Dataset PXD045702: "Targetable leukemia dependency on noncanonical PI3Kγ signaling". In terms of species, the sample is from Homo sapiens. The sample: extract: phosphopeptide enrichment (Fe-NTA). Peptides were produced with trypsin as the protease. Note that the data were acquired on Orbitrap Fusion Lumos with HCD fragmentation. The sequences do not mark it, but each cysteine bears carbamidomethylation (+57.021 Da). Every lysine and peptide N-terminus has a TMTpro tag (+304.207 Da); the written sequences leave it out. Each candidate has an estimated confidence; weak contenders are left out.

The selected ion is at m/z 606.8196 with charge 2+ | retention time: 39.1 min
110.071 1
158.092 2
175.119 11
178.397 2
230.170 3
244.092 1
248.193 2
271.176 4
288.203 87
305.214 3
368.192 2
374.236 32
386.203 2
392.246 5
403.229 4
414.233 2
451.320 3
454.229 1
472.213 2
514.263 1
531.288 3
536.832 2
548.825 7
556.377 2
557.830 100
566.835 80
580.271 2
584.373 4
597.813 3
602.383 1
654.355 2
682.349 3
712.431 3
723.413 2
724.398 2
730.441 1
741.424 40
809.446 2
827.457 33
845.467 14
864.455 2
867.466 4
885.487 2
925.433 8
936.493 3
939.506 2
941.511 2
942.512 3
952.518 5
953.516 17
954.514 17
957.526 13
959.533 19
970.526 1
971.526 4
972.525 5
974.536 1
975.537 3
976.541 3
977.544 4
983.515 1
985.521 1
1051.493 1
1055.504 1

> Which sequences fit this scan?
{"S(ph)PLQDLR": 0.99}

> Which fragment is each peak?
  175.119 y1
  288.203 y2
  403.229 y3
  531.288 y4
  741.424 y6
  472.213 b1
  682.349 b3
  925.433 b5
  158.092 y1-NH3
  271.176 y2-NH3
  386.203 y3-NH3
  514.263 y4-NH3
  723.413 y6-H2O
  724.398 y6-NH3
  584.373 b3-H3PO4
  712.431 b4-H3PO4
  827.457 b5-H3PO4
  654.355 a3
  557.830 prec-H3PO4^2
  597.813 prec-H2O^2
  244.092 internal-QD
  454.229 internal-PLQD
  305.214 whole tag

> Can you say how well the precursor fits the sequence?
Theoretical m/z 606.8191; mass error +0.9 ppm.

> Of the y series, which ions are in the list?
y1, y2, y3, y4 and y6.

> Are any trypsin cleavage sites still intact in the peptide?
No missed sites.